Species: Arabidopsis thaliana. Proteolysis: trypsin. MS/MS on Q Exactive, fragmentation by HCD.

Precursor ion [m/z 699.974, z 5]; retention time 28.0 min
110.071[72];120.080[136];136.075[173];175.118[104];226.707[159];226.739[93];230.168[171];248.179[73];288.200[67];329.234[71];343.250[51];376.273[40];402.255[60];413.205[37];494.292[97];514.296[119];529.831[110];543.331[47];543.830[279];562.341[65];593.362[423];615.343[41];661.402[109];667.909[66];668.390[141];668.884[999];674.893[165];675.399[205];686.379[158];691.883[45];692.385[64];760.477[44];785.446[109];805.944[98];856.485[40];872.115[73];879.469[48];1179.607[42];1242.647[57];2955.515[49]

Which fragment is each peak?
175.118 y1
288.200 y2
514.296 y4
615.343 y5
686.379 y6
785.446 y7
402.255 b3 2+
494.292 b5 2+
543.830 b6 2+
593.362 b7 2+
674.893 b8 2+
805.944 b10 2+
413.205 internal-EPSV
120.080 imm(F)
136.075 imm(Y)
230.168 tag ion
675.399 b8 2+ M+1

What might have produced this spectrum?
{"[+229.1629]-SK[+229.1629]EPSVVYFDEGDNK[+229.1629]DNVVATPEIR": "confident, 99%"}

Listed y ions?
y1, y2, y4, y5, y6 and y7.

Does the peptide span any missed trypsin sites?
2, located after K2 and K15.

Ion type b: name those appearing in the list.
b3, b5, b6, b7, b8 and b10.